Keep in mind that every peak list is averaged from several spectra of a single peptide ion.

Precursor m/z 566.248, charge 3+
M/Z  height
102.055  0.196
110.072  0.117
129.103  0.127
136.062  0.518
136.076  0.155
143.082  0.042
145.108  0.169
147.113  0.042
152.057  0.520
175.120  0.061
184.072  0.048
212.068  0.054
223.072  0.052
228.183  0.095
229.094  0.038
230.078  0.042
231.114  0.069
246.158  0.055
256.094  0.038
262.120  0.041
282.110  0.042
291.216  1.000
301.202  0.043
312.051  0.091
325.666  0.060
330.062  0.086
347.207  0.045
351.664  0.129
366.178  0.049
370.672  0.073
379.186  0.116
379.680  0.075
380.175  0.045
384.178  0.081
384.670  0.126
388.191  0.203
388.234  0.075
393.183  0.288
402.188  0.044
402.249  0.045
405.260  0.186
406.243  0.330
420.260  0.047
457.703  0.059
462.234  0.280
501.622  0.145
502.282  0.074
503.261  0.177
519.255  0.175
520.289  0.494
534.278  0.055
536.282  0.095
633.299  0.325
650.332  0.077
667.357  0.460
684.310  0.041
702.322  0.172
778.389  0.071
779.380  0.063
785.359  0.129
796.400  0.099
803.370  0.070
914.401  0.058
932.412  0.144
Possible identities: {"(+144.10)-TTDGNS(+79.97)TEFNDK(+144.10)": 0.95}
Calculated monoisotopic mass: 1695.7233 Da; Bonds covered: 10 of 11; Protein: Uncharacterized protein MAL13P1.336 (MAL13P1.336, Q8ID39); Protein positions: 157-168; Taxon: Plasmodium falciparum; Stretches of unproven order: S6-T7
Labelled peaks: y1 at 291.216; y2 at 406.243; y3 at 520.289; y4 at 667.357; y5 at 796.400; b1 at 246.158; b2 at 347.207; b3 at 462.234; b4 at 519.255; b5 at 633.299; y2-H2O at 388.234; y3-H2O at 502.282; y3-NH3 at 503.261; y4-NH3 at 650.332; y4-NH3^2 at 325.666; y5-H2O at 778.389; y5-NH3 at 779.380; b6-H3PO4 at 702.322; b7-H3PO4 at 803.370; b8-H3PO4 at 932.412; internal-ND at 230.078; internal-FN at 262.120; Imm-E at 102.055; cleaved tag at 145.108

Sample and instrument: Sampled organism(s): Plasmodium falciparum. Fragmentation type: HCD.